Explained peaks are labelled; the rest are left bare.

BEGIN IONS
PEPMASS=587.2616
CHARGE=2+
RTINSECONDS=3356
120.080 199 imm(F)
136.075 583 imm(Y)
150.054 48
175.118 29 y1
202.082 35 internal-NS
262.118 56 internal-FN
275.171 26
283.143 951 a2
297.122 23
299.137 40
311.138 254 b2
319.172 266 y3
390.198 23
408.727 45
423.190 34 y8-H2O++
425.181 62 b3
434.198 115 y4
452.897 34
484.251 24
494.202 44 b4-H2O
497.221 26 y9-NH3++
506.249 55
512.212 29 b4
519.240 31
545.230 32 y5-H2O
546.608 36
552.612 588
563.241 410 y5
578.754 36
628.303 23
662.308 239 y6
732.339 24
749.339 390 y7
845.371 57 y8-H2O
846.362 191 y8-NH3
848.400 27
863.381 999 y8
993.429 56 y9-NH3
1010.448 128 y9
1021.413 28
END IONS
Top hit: YFNSVEDGSR [0.99]
PTMs: none; Calculated monoisotopic mass: 1172.5098 Da; Share of listed intensity explained: 82%; Bond coverage: 8 of 9; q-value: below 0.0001; Observed mass: 1172.509 Da; Residues the ladder does not order: G8-S9

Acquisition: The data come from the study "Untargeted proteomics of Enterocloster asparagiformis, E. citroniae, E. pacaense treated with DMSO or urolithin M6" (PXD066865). The sample: material: cell lysate; treatment: vehicle (DMSO); time: 4 h. Digestion was done with trypsin. Measured on Orbitrap Fusion.